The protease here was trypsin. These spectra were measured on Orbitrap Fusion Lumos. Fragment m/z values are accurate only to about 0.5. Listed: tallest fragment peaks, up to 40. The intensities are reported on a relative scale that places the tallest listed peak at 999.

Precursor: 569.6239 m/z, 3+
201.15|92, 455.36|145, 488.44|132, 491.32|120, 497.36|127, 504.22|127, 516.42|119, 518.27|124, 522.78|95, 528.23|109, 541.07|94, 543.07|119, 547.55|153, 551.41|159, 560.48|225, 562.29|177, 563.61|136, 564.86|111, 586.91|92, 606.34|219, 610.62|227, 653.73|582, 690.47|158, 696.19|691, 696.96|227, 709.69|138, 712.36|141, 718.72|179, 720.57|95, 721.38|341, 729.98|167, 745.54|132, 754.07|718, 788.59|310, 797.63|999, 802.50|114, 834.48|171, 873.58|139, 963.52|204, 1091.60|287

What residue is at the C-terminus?
Arginine [R].

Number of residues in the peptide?
15 amino acid residues.

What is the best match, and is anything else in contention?
LSAESKQELDTQTTR
Assignment confidence: high, 99%

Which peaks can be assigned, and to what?
- b2, 201.15
- b10^2, 551.41
- p-18^3, 563.61
- y5, 606.34
- y10^2, 610.62
- y11^2, 653.73
- y12^2, 718.72
- y6, 721.38
- y13^2, 754.07
- y14-18^2, 788.59
- y14^2, 797.63
- y7, 834.48
- b8, 873.58
- y8, 963.52
- y9, 1091.60